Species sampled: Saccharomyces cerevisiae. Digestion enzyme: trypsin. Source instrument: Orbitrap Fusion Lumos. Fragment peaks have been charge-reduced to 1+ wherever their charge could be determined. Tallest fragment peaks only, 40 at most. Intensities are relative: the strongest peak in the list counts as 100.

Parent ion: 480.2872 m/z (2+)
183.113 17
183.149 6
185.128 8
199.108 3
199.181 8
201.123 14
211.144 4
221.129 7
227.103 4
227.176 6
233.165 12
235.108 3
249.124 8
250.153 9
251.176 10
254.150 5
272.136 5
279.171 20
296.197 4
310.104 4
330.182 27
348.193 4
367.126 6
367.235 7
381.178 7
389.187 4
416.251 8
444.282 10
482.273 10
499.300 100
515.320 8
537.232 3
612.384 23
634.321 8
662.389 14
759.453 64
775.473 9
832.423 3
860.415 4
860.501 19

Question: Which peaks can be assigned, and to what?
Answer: y4 at 499.300, y4²⁺ at 250.153, y5 +I at 612.384, y6 +F at 759.453, y7 +T at 860.501, b2 +VT at 201.123, b3 +F at 348.193, y2-NH3 at 272.136, y4-NH3 at 482.273, b2-H2O at 183.113, b3-H2O at 330.182, IP-CO internal at 183.149, IP internal at 211.144, TF-CO internal at 221.129, TF internal at 249.124

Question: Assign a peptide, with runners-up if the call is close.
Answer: VTFIPLNR, 0.99